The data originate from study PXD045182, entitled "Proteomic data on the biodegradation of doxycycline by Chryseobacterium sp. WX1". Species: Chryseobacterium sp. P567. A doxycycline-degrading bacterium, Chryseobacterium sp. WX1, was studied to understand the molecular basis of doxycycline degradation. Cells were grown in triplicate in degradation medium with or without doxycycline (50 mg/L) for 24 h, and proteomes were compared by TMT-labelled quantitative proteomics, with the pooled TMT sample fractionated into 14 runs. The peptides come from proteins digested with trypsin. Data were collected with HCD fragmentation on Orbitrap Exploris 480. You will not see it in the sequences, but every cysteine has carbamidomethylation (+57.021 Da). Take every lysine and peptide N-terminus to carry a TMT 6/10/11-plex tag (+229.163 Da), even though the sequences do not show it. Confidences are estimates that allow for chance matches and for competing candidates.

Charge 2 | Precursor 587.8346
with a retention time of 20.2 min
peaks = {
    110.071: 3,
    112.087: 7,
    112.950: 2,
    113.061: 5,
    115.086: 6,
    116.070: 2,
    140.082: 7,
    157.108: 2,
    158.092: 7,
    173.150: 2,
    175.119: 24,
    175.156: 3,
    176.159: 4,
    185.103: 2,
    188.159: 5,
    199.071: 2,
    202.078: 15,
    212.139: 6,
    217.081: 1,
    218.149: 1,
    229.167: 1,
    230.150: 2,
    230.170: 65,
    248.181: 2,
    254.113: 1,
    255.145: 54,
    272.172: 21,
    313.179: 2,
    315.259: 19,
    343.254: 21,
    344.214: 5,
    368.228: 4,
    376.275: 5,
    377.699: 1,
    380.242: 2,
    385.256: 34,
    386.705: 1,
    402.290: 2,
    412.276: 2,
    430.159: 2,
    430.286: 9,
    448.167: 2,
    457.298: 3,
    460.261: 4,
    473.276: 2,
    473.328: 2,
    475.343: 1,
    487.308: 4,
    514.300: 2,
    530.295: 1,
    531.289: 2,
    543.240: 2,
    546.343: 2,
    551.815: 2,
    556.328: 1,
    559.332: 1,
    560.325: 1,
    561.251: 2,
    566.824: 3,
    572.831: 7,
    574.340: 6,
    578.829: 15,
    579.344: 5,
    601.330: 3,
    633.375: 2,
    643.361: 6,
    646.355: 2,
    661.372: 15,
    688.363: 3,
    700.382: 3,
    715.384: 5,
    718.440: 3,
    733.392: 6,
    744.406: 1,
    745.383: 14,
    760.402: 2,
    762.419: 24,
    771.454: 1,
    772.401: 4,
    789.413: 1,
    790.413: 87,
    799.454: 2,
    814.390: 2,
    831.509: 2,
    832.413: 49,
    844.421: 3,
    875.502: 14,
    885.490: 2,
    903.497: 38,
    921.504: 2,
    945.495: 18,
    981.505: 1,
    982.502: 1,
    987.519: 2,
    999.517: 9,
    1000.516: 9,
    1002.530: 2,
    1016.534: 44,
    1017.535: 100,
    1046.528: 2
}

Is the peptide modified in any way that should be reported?
No, none.

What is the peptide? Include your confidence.
ISGSSELPR
Chance of being right: 0.99
Also possible: none found

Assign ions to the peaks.
y1 at 175.119; y2 at 272.172; y3 at 385.256; y4 at 514.300; y5 at 601.330; y6 at 688.363; y7 at 745.383; y8 at 832.413; b1 at 343.254; b2 at 430.286; b3 at 487.308; b4 at 574.340; b5 at 661.372; b6 at 790.413; b7 at 903.497; y1-H2O at 157.108; y1-NH3 at 158.092; y2-NH3 at 255.145; y3-NH3 at 368.228; b2-H2O at 412.276; b4-H2O at 556.328; b5-H2O at 643.361; b6-H2O at 772.401; b7-H2O at 885.490; a1 at 315.259; a2 at 402.290; a4 at 546.343; a5 at 633.375; a6 at 762.419; a7 at 875.502; precursor-H2O²⁺ at 578.829; int. SE-H2O at 199.071; int. SE at 217.081; immonium R-NH3 at 112.087; intact tag at 230.170